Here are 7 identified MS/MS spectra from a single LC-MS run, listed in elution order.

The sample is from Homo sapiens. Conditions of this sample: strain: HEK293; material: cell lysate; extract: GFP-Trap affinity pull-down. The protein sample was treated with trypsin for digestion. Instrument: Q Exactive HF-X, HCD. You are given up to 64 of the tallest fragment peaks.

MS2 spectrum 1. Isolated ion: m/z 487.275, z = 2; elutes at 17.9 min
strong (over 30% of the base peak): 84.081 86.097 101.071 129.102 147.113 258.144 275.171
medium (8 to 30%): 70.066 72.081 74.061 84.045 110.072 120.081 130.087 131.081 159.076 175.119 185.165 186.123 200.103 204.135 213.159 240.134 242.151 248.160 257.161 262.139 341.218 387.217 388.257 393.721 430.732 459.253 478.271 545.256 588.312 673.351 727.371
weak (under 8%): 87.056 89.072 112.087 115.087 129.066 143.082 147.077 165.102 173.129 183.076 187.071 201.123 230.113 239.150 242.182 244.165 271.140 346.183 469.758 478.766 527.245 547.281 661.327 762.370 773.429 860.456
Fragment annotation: y1 +R at 175.119; y3 +NG at 346.183; y5 +EI at 588.312; y7 +GK at 773.429; y7²⁺ at 387.217; y8 +S at 860.456; y8²⁺ at 430.732; b2 +LS at 201.123; b3 +G at 258.144; b3-H2O at 240.134; a2 at 173.129; p-H2O²⁺ at 478.271; p-NH3²⁺ at 478.766; imm(E-H2O) at 84.045; imm(K-NH3) at 84.081; imm(L/I) at 86.097; imm(N) at 87.056; imm(R-NH3) at 112.087
Proposed peptide: LSGKEINGR
Posterior probability: 99%
Lower-ranked matches: none found
Explained intensity: 30% | Cleavages seen: 6 of 8 | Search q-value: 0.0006 | Residues the ladder does not order: E5-I6, N7-G8
Likely also present: SAAQAAAQTNSNAAGK (3+), giving y1 at 147.113; b2 at 159.076; y2 at 204.135; b3 at 230.113; y3 at 275.171; y6 at 547.281; y7 at 661.327; y8 at 762.370

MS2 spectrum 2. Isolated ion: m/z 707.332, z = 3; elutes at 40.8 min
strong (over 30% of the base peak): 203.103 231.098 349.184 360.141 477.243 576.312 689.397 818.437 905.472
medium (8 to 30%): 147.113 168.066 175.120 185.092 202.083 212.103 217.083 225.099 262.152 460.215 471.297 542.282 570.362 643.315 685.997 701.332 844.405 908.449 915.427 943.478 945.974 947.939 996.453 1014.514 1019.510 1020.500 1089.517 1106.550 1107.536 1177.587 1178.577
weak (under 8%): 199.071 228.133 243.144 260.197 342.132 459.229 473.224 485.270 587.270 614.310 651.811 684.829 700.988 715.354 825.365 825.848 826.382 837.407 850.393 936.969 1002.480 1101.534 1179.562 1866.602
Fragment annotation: y1 +K at 147.113; y2 +I at 260.197; y4 +PN at 471.297; y5 +V at 570.362; y12²⁺ at 684.829; y15²⁺ +DIC at 850.393; y17²⁺ +YE at 996.453; b14²⁺ at 825.365; p-CH4SO³⁺ at 685.997; p-H2O³⁺ at 701.332
Proposed peptide: KYEDICPSTHNM[Oxidation]DVPNIK
Posterior probability: 90%
Lower-ranked matches: none found
Explained intensity: 9% | Cleavages seen: 7 of 17 | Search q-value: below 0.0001 | Residues the ladder does not order: Y2-E3, D4-C6, P7-D13, P15-N16
Likely also present: TEELNKEVASNSELVQSSR (3+), giving y1 at 175.120; b2 at 231.098; y2 at 262.152; y3 at 349.184; b3 at 360.141; b4 at 473.224; y4 at 477.243; y5 at 576.312; b5 at 587.270; y6 at 689.397; y7 at 818.437; b7 at 844.405; y8 at 905.472; b8 at 943.478; b9 at 1014.514; y9 at 1019.510; y10 at 1106.550; y11 at 1177.587

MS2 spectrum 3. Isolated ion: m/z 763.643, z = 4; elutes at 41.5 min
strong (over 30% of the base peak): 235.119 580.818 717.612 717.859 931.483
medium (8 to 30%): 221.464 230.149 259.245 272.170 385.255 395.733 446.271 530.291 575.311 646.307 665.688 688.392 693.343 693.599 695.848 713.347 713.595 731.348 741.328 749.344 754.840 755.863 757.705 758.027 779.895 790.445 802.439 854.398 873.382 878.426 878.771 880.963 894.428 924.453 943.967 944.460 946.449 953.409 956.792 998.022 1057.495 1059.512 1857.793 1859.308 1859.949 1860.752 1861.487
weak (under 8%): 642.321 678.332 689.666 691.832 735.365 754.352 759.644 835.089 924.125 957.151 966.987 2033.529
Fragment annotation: y4 at 446.271; y5 +E at 575.311; y6 +L at 688.392; y7 +N at 802.439; y8 +E at 931.483; y9²⁺ +K at 530.291; y10²⁺ +T at 580.818; y16²⁺ at 880.963; y18²⁺ +PH at 998.022; y18³⁺ at 665.688; y24³⁺ at 878.426; y25³⁺ +H at 924.125; y25⁴⁺ at 693.343; y26⁴⁺ +P at 717.612; y27⁴⁺ +A at 735.365; b6 at 678.332; b10 at 1057.495; b12²⁺ +PH at 646.307; b18²⁺ at 946.449; y14-H2O²⁺ at 779.895; y25⁴⁺ iso1 at 693.599; y26⁴⁺ iso1 at 717.859; y25³⁺ iso1 at 924.453
Proposed peptide: LAPHMQNAGHPHALSTLDTKENLEGTLR
Posterior probability: 90%
Lower-ranked matches: none found
Explained intensity: 51% | Cleavages seen: 14 of 27 | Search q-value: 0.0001 | Residues the ladder does not order: M5-Q6, N7-H10, P11-H12, A13-D18, G25-R28

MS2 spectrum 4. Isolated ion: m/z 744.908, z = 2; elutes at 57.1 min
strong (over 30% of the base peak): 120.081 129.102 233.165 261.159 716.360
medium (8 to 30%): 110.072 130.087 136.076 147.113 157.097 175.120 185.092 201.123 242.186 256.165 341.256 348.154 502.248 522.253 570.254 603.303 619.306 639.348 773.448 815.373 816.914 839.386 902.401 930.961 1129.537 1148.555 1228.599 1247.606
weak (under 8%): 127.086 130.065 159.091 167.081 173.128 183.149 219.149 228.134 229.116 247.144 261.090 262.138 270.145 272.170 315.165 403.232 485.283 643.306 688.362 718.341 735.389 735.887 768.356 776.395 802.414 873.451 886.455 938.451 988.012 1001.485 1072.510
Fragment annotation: y1 +K at 147.113; y2 +D at 262.138; y4 +PY at 522.253; y5 +P at 619.306; y6 +P at 716.360; y8 +GI at 886.455; y9 +D at 1001.485; y10 +F at 1148.555; y11 +V at 1247.606; y12²⁺ +K at 688.362; b2 +LK at 242.186; b3 +V at 341.256; b7 at 773.448; y1-H2O at 129.102; y1-NH3 at 130.087; p-H2O²⁺ at 735.887; int(PPPYD) at 570.254; imm(F) at 120.081; imm(Y) at 136.076
Proposed peptide: LKVFDGIPPPYDK
Posterior probability: 99%
Lower-ranked matches: none found
Explained intensity: 47% | Cleavages seen: 10 of 12 | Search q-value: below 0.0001 | Residues the ladder does not order: G6-I7, P10-Y11
Likely also present: IFVGGLSPDTPEEK (2+), giving b2 at 261.159; y4 at 502.248; y7 at 815.373; y8 at 902.401; y10 at 1072.510; y11 at 1129.537; y12 at 1228.599

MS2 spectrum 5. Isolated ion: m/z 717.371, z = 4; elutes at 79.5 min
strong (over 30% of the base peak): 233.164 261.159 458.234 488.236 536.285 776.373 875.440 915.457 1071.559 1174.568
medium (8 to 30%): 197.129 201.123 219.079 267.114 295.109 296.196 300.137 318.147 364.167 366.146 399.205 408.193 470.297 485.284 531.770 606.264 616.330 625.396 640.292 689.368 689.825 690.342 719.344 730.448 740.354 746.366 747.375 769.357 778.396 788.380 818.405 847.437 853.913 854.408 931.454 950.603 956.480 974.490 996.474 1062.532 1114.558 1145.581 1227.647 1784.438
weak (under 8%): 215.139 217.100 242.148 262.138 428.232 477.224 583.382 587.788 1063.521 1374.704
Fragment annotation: y2 +DK at 262.138; y4 +PE at 488.236; y5 +K at 616.330; y6 +M at 747.375; y7 +A at 818.405; y8 +P at 915.457; y8²⁺ at 458.234; y9 +F at 1062.532; y9²⁺ at 531.770; b3 +VAM[Oxidation] at 318.147; b13²⁺ at 740.354; b3-H2O at 300.137; b7-H2O at 776.373; b9-CH4SO at 931.454; int(AM[Oxidation]F) at 366.146; int(M[Oxidation]FL) at 408.193; int(PAMK) at 428.232; int(IKEV) at 470.297
Proposed peptide: VAM[Oxidation]FLTDSNNIKEVLLFPAMKPEDK
Posterior probability: 90%
Lower-ranked matches: none found
Explained intensity: 39% | Cleavages seen: 9 of 24 | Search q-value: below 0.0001 | Residues the ladder does not order: V1-M3, F4-E13, V14-L16, P22-E23, D24-K25

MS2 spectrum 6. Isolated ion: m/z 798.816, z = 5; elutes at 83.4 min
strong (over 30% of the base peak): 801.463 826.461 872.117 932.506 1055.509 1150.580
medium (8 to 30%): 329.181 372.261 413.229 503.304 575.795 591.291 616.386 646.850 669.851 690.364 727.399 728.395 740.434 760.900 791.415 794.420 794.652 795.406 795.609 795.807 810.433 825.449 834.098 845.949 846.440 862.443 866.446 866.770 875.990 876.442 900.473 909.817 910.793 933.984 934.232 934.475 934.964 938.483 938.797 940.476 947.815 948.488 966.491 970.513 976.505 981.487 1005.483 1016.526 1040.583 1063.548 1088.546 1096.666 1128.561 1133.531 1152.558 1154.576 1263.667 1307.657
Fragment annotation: y3 +KPK at 372.261; y4 +M at 503.304; y5 +L at 616.386; y7 +GQ at 801.463; y8 +M at 932.506; y9 +M at 1063.548; y10 +S at 1150.580; y10²⁺ at 575.795; y11 +L at 1263.667; y24³⁺ at 862.443; y30³⁺ at 1088.546; b6 at 727.399; b7 +V at 826.461; b9 +TL at 1040.583; b11²⁺ +HD at 646.850; b13²⁺ +LD at 760.900; b14²⁺ +V at 810.433; b15²⁺ +A at 845.949; b17²⁺ +NA at 938.483; b18²⁺ +R at 1016.526; b24²⁺ at 1307.657; b24³⁺ at 872.117; b25³⁺ +I at 909.817; b27³⁺ +LS at 976.505; y10-NH3 at 1133.531; p-NH3⁵⁺ at 795.406; int(ANAR) at 413.229; p-NH3⁵⁺ iso1 at 795.609; p-NH3⁵⁺ iso2 at 795.807
Proposed peptide: KEIIQDVTLHDLDVANARPQGGQDILSMMGQLMKPK
Posterior probability: 99%
Lower-ranked matches: none found
Explained intensity: 53% | Cleavages seen: 19 of 35 | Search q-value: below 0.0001 | Residues the ladder does not order: K1-D6, T8-L9, H10-D11, N16-A17, P19-D24, G30-Q31, K34-K36
Likely also present: TVQVVPHITDAVQEWVMNQAK (3+), giving b3 at 329.181; y5 at 591.291; y6 at 690.364; y7 at 876.442; y8 at 1005.483

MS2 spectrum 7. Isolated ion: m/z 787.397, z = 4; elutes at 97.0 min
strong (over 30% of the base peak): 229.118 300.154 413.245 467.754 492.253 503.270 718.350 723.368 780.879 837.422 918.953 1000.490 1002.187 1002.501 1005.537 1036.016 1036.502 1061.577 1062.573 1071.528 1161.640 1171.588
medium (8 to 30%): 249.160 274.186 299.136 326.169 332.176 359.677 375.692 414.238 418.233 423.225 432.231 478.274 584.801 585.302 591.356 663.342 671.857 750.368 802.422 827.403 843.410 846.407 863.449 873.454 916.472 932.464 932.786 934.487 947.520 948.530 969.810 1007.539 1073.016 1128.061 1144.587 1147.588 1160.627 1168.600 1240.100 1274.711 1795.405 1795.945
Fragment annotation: y4 at 492.253; y6 +PE at 718.350; y6²⁺ at 359.677; y7 +Q at 846.407; y11²⁺ at 671.857; y12²⁺ +C at 723.368; y13²⁺ +D at 780.879; y14²⁺ +I at 837.422; y15²⁺ +Y at 918.953; y16²⁺ +Y at 1000.490; y17²⁺ +A at 1036.016; y18²⁺ +A at 1071.528; y19²⁺ +L at 1128.061; y20²⁺ +S at 1171.588; y21²⁺ +H at 1240.100; y25³⁺ at 969.810; y26³⁺ +P at 1002.187; b10 at 1005.537; b10²⁺ at 503.270; b12 +AA at 1147.588; y11-NH3²⁺ at 663.342; int(LD) at 229.118; int(PLD) at 326.169
Proposed peptide: AAPLDSIHSLAAYYIDCIRQVQPEGPYR
Posterior probability: 99%
Lower-ranked matches: none found
Explained intensity: 46% | Cleavages seen: 16 of 27 | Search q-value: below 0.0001 | Residues the ladder does not order: L4-I7, I18-V21, P23-E24, G25-R28